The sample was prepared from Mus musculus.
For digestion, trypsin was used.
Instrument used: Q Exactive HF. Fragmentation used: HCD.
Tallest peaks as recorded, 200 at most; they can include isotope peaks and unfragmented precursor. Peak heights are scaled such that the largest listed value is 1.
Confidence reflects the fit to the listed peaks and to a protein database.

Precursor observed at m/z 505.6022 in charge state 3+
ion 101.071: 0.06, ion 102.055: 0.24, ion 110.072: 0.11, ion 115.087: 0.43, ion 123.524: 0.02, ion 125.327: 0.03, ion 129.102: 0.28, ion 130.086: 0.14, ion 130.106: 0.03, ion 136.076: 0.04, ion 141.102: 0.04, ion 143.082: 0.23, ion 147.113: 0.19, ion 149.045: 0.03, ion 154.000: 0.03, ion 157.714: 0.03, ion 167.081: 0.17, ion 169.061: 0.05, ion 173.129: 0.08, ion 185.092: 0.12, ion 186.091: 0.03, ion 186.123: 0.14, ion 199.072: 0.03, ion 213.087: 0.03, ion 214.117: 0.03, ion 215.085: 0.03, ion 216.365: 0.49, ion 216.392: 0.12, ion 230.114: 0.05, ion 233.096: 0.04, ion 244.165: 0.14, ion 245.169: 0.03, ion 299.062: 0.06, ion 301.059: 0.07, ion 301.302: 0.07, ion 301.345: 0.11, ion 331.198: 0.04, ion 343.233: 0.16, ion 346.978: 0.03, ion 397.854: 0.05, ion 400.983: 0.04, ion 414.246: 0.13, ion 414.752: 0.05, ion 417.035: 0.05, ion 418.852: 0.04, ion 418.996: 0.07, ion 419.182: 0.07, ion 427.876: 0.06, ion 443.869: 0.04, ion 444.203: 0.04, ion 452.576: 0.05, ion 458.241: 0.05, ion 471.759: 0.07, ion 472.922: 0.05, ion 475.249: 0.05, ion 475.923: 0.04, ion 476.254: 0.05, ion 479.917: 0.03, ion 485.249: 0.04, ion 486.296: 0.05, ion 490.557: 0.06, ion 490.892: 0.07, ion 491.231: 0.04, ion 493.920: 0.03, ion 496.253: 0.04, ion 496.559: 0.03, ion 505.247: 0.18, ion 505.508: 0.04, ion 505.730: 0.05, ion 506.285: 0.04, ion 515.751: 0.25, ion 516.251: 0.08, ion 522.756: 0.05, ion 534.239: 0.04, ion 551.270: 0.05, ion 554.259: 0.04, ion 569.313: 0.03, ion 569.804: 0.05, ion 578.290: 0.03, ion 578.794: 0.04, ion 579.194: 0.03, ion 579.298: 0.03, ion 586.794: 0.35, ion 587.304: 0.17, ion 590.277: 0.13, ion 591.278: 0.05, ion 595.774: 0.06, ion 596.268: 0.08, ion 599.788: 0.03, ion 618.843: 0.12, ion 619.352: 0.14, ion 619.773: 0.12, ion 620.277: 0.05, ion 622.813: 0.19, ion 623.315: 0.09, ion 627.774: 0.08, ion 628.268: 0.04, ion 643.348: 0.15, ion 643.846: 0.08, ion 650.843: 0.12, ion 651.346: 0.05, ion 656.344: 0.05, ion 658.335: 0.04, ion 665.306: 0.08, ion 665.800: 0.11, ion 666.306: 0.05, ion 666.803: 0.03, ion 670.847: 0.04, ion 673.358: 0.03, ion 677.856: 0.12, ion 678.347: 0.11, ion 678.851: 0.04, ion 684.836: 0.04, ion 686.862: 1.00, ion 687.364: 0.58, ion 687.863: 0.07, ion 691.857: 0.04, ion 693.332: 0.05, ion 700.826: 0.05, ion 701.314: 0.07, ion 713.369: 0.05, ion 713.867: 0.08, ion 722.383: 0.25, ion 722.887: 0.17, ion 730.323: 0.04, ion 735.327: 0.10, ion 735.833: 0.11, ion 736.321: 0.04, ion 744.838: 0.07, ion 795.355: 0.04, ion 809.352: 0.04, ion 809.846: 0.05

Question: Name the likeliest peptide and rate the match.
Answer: {"AASLTEDRGRDPVK": "99%"}

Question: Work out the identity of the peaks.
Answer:
- 147.113: y1
- 343.233: y3
- 414.246: y7^2+
- 471.759: y8^2+
- 643.348: y11^2+
- 686.862: y12^2+
- 458.241: y12^3+
- 722.383: y13^2+
- 143.082: b2
- 230.114: b3
- 129.102: y1-H2O
- 130.086: y1-NH3
- 578.290: y10-NH3^2+
- 677.856: y12-H2O^2+
- 678.347: y12-NH3^2+
- 713.369: y13-H2O^2+
- 713.867: y13-NH3^2+
- 115.087: a2
- 102.055: imm E
- 130.106: y1-H2O 13C
- 414.752: y7^2+ 13C
- 578.794: y10-NH3^2+ 13C
- 579.298: y10-NH3^2+ 13C2
- 643.846: y11^2+ 13C
- 678.851: y12-NH3^2+ 13C
- 687.364: y12^2+ 13C
- 687.863: y12^2+ 13C2
- 722.887: y13^2+ 13C